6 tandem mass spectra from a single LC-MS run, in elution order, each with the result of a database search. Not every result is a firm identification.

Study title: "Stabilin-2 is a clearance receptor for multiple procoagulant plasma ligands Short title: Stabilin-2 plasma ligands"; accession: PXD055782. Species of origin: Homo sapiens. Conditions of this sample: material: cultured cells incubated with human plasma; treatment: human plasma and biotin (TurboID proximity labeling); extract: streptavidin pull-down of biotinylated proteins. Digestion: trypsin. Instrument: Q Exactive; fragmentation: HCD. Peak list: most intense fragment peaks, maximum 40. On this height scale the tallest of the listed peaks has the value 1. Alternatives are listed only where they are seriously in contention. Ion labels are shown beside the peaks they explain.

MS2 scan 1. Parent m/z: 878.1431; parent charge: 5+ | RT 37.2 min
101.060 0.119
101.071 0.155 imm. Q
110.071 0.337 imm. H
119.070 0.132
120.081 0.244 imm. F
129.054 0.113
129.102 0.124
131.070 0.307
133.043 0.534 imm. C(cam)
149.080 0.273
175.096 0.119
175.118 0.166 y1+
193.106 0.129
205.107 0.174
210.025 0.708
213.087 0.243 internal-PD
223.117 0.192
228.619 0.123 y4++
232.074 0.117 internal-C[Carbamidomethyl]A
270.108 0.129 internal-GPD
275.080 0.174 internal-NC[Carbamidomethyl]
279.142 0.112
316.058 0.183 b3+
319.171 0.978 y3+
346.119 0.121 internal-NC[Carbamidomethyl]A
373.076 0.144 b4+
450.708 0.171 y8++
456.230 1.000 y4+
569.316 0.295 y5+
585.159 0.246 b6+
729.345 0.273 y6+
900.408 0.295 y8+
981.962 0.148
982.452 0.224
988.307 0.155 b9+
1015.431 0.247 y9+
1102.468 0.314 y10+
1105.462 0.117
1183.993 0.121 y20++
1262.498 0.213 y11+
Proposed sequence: C[Pyro-carbamidomethyl]DGGPDC[Carbamidomethyl]KDKSDEENC[Carbamidomethyl]AVATC[Carbamidomethyl]RPDEFQC[Carbamidomethyl]SDGNC[Carbamidomethyl]IHGSR 35%

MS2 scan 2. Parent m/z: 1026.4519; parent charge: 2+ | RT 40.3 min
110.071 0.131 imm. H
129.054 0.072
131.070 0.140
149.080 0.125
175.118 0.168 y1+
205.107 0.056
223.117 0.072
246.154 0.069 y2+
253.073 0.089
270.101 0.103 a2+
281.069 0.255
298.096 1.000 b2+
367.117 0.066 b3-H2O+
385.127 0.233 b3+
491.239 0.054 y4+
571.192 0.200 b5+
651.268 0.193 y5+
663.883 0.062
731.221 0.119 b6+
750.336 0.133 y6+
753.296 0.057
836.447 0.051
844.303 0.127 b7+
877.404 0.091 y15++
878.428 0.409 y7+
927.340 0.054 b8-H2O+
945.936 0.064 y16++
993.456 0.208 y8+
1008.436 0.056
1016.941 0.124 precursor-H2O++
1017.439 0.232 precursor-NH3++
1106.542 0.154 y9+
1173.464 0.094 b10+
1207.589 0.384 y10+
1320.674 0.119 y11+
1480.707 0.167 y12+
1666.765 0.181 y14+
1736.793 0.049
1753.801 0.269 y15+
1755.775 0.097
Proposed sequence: C[Carbamidomethyl]HSGEC[Carbamidomethyl]ITLDKVC[Carbamidomethyl]NMAR isolated at M+1 99%
Monoisotopic mass: 2049.8853 Da | Protein: Low-density lipoprotein receptor (LDLR, P01130)

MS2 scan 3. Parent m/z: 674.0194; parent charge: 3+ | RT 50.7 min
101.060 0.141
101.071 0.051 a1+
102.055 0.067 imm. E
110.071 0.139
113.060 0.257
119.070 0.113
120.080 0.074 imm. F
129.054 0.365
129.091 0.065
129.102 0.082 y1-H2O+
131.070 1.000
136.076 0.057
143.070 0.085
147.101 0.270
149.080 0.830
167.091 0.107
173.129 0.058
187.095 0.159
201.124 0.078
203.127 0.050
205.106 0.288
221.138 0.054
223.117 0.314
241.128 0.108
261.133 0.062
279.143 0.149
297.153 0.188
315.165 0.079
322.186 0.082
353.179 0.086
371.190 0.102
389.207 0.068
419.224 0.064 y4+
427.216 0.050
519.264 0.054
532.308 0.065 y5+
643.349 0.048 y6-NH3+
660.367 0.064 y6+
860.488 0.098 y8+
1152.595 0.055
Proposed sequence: QFIAPETSEGVSLQLGNTK isolated at M+1 60%

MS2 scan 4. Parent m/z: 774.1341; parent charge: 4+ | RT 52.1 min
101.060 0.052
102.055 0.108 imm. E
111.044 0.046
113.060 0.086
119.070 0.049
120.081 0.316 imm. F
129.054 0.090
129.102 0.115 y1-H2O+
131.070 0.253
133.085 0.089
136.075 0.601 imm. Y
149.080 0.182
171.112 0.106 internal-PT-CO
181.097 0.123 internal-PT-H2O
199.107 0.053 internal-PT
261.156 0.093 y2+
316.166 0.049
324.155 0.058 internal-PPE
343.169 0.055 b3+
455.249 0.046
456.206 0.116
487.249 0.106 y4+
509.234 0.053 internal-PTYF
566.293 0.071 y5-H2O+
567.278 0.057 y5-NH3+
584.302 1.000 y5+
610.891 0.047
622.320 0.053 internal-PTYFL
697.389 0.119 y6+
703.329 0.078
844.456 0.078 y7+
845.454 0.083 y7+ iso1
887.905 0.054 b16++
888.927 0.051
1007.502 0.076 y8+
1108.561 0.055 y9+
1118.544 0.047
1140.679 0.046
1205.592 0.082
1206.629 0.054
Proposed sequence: RADC[Carbamidomethyl]TESYPRVPVGGELPTYFLPPENK isolated at M+1 90%
Monoisotopic mass: 3091.5073 Da | Protein: Tetratricopeptide repeat protein 17 (TTC17, Q96AE7)

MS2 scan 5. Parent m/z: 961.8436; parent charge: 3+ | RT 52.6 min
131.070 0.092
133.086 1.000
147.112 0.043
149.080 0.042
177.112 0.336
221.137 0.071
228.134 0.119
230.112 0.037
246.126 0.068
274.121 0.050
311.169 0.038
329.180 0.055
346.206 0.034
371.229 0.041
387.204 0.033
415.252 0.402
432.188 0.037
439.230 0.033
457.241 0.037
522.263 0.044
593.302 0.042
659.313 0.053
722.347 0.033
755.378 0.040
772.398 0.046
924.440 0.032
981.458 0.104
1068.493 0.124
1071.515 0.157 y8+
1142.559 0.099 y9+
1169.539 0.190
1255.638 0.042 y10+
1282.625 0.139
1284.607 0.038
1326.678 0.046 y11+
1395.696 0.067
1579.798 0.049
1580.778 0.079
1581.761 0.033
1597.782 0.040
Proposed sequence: DLLKAERC[Carbamidomethyl]LLETLALAPHEEYIQR isolated at M+2 60%

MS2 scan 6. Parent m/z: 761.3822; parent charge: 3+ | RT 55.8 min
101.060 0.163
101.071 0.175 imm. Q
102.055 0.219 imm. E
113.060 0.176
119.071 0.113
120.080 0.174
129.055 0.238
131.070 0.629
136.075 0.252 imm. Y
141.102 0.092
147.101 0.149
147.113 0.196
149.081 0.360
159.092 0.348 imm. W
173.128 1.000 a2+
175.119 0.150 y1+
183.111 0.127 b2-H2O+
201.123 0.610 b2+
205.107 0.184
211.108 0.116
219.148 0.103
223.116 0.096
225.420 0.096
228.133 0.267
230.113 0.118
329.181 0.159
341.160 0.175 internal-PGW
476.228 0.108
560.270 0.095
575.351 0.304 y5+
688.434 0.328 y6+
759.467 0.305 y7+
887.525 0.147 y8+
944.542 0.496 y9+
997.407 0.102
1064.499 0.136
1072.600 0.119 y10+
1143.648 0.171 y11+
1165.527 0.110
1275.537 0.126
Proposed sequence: SLEPGWYSAM[Oxidation]AQGQAISTLVR isolated at M+1 55%; SLEP[Oxidation]GWYSAMAQGQAISTLVR isolated at M+1 20%; SLEPGW[Oxidation]YSAMAQGQAISTLVR isolated at M+1 15%
Protein: D-glucuronyl C5-epimerase (GLCE, O94923)